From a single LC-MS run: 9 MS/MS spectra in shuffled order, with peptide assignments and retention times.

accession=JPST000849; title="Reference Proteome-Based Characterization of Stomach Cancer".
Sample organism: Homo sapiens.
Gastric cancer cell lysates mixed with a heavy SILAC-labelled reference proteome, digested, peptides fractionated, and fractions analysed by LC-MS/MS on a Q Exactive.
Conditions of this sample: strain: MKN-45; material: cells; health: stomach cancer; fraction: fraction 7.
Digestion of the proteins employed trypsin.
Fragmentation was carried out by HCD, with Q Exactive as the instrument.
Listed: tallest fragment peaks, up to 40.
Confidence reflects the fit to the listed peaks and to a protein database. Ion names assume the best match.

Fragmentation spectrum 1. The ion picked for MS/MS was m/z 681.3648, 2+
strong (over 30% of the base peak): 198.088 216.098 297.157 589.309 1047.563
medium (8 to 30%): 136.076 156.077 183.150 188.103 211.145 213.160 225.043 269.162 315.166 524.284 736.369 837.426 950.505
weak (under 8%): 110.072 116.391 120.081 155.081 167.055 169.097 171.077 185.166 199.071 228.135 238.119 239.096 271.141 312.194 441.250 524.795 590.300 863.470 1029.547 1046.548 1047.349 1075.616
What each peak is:
m/z 589.309: y5
m/z 837.426: y7 +TF
m/z 950.505: y8 +I
m/z 1047.563: y9 +P
m/z 524.284: y9 2+
m/z 216.098: b2 +NT
m/z 315.166: b3 +V
m/z 1029.547: y9-H2O
m/z 198.088: b2-H2O
m/z 199.071: b2-NH3
m/z 297.157: b3-H2O
m/z 188.103: a2
m/z 183.150: int PI-CO
m/z 211.145: int PI
m/z 312.194: int PIT
m/z 120.081: F immonium
m/z 136.076: Y immonium
Best match: NTVPITFPSSYK(+8) - very strong, 99%
tR = 91.5 min

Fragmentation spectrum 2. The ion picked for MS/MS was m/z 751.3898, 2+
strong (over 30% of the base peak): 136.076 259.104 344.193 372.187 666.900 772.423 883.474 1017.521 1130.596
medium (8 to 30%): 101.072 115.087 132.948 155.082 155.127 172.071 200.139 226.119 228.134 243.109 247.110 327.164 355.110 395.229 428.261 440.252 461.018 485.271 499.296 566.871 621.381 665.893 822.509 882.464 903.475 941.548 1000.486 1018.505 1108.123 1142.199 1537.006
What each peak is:
m/z 155.127: y1 +K(+8)
m/z 428.261: y4 +SSV
m/z 499.296: y5 +A
m/z 772.423: y8 +SSV
m/z 903.475: y9 +M
m/z 1017.521: y10 +N
m/z 1130.596: y11 +I
m/z 259.104: b3 +SGN
m/z 372.187: b4 +I
m/z 485.271: b5 +I
m/z 1000.486: y10-NH3
m/z 344.193: a4
m/z 172.071: int GN
m/z 200.139: int NI-CO
m/z 228.134: int NI
Best match: SGNIINMSSVASSVK(+8) - very strong, 99%
tR = 91.4 min

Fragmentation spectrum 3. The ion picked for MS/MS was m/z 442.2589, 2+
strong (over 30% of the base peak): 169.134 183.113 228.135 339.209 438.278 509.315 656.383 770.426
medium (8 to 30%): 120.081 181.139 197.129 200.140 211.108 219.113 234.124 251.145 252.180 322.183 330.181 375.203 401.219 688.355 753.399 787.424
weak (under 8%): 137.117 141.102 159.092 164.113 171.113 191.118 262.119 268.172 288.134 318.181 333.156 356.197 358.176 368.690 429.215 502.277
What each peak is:
m/z 181.139: y1 +R(+6)
m/z 268.172: y2 +S
m/z 339.209: y3 +A
m/z 438.278: y4 +V
m/z 509.315: y5 +A
m/z 656.383: y6 +F
m/z 770.426: y7 +N
m/z 228.135: b2 +LN
m/z 375.203: b3 +F
m/z 164.113: y1-NH3
m/z 251.145: y2-NH3
m/z 322.183: y3-NH3
m/z 753.399: y7-NH3
m/z 211.108: b2-NH3
m/z 358.176: b3-NH3
m/z 429.215: b4-NH3
m/z 200.140: a2
m/z 171.113: int AV
m/z 191.118: int FA-CO
m/z 219.113: int FA
m/z 234.124: int NF-CO
m/z 262.119: int NF
m/z 318.181: int FAV
m/z 333.156: int NFA
m/z 120.081: F immonium
Best match: LNFAVASR(+6) - very strong, 99%
tR = 46.8 min

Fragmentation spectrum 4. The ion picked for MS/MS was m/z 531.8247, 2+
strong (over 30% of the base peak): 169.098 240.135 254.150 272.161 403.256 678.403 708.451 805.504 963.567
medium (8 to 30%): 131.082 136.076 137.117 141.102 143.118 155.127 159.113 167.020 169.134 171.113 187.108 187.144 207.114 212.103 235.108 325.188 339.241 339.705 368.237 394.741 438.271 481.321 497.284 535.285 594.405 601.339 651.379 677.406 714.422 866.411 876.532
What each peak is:
m/z 155.127: y1 +K(+8)
m/z 368.237: y3 +NV
m/z 481.321: y4 +L
m/z 594.405: y5 +L
m/z 708.451: y6 +N
m/z 805.504: y7 +P
m/z 403.256: y7 2+
m/z 876.532: y8 +A
m/z 963.567: y9 +S
m/z 187.108: b2 +VS
m/z 137.117: y1-H2O
m/z 394.741: y7-NH3 2+
m/z 169.098: b2-H2O
m/z 240.135: b3-H2O
m/z 677.406: b7-H2O
m/z 159.113: a2
m/z 212.103: int PN
m/z 325.188: int PNL
m/z 438.271: int PNLL
m/z 651.379: int PNLLNV
Best match: VSAPNLLNVK(+8) - very strong, 99%
tR = 65.9 min

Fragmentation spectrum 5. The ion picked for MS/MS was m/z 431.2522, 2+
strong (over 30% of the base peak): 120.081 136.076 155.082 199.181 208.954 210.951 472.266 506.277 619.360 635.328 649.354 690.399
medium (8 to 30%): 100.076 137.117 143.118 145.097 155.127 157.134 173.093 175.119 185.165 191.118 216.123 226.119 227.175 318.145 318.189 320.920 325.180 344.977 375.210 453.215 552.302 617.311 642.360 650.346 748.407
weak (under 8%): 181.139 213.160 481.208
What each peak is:
m/z 155.127: y1 +K(+8)
m/z 318.189: y2 +Y
m/z 375.210: y3 +G
m/z 472.266: y4 +P
m/z 635.328: y5 +Y
m/z 748.407: y6 +L
m/z 227.175: b2 +LL
m/z 137.117: y1-H2O
m/z 199.181: a2
m/z 318.145: int YPG
m/z 481.208: int YPGY
m/z 136.076: Y immonium
Best match: LLYPGYK(+8) - very strong, 99%
tR = 48.2 min

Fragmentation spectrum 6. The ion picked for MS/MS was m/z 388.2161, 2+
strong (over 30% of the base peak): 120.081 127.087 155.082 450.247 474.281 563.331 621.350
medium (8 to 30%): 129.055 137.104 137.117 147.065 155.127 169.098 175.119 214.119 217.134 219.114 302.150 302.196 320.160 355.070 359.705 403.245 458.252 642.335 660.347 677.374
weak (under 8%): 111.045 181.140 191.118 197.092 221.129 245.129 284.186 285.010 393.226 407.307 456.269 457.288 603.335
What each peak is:
m/z 155.127: y1 +K(+8)
m/z 302.196: y2 +F
m/z 403.245: y3 +T
m/z 474.281: y4 +A
m/z 621.350: y5 +F
m/z 359.705: y6 2+ +P
m/z 155.082: b2 +GP
m/z 302.150: b3 +F
m/z 137.117: y1-H2O
m/z 284.186: y2-H2O
m/z 456.269: y4-H2O
m/z 603.335: y5-H2O
m/z 127.087: a2
m/z 191.118: int FA-CO
m/z 217.134: int PF-CO
m/z 219.114: int FA
m/z 245.129: int PF
m/z 320.160: int FAT
m/z 120.081: F immonium
Best match: GPFATFK(+8) - very strong, 99%
tR = 50.6 min

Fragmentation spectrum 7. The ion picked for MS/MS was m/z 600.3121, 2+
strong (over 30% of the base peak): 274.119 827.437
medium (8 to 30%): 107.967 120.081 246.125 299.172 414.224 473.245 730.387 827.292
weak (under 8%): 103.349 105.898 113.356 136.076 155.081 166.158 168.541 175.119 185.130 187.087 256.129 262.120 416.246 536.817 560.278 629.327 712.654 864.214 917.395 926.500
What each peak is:
m/z 175.119: y1 +R
m/z 473.245: y5
m/z 560.278: y6 +S
m/z 730.387: y8 +GL
m/z 827.437: y9 +P
m/z 414.224: y9 2+
m/z 926.500: y10 +V
m/z 274.119: b2 +SW
m/z 246.125: a2
m/z 155.081: int PG
Best match: SWVPGLSPGGSR - very strong, 99%
tR = 68.1 min

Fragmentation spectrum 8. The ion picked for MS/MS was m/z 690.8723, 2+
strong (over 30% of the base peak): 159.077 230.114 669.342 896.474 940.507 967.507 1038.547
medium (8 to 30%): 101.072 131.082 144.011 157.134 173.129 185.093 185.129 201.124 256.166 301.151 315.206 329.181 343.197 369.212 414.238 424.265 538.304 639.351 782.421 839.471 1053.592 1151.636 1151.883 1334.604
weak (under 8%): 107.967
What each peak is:
m/z 424.265: y4
m/z 538.304: y5 +N
m/z 669.342: y6 +M
m/z 782.421: y7 +L
m/z 896.474: y8 +N
m/z 967.507: y9 +A
m/z 1038.547: y10 +A
m/z 1151.636: y11 +L
m/z 159.077: b2 +SA
m/z 230.114: b3 +A
m/z 343.197: b4 +L
m/z 414.238: b5 +A
m/z 131.082: a2
m/z 315.206: a4
m/z 157.134: int AL-CO
m/z 185.129: int AL
m/z 256.166: int AAL
Best match: SAALAANLMNSGVR(+6) - very strong, 99%
tR = 69.3 min

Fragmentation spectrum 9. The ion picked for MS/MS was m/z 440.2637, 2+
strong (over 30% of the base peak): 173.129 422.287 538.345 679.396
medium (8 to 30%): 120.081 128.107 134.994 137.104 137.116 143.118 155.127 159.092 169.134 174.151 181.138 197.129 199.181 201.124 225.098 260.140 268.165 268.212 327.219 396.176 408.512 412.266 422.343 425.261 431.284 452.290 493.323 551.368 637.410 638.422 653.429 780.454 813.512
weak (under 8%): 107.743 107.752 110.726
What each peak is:
m/z 155.127: y1 +K(+8)
m/z 268.212: y2 +L
m/z 422.287: y4 +PG
m/z 493.323: y5 +A
m/z 679.396: y6 +W
m/z 780.454: y7 +T
m/z 201.124: b2 +VT
m/z 137.116: y1-H2O
m/z 173.129: a2
m/z 268.165: int PGL
m/z 159.092: W immonium
Best match: VTWAPGLK(+8) - very strong, 99%
tR = 56.0 min